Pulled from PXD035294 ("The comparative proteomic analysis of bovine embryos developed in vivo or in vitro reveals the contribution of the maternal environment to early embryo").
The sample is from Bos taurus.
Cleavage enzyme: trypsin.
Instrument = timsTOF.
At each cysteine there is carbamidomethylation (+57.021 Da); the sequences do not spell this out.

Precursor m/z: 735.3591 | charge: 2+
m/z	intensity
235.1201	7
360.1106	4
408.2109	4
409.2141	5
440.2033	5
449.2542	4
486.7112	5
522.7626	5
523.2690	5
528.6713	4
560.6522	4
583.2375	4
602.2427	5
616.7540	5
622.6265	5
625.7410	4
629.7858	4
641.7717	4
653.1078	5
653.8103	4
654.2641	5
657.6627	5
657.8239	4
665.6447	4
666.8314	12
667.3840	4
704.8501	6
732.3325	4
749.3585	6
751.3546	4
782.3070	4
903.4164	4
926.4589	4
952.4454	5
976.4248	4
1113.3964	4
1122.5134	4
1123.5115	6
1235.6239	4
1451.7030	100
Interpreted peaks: y4+ (408.2109); y11+ (1122.5134); y12+ (1235.6239); y13++ (666.8314); b2+ (235.1201); b4+ (449.2542); y8-H2O++ (409.2141); y13-H2O++ (657.8239); b7-H2O+ (732.3325); b10-H2O++ (522.7626); b13-NH3++ (653.8103); b10-H2O++ 13C (523.2690)
First choice: HPLTADDQALSSSK
Reliability: high
Chemical formula: C61H100N18O24 | Calculated monoisotopic mass: 1468.7158 Da | Intensity explained: 22% | Bonds covered: 5 of 13 | From protein: RNA uridylyltransferase (TUT7, A0A3Q1MQL4) | Position in protein: 761-774 | Taxon: Bos taurus | Neutral mass: 1468.704 Da | Residues the ladder does not order: A5-L10, S11-K14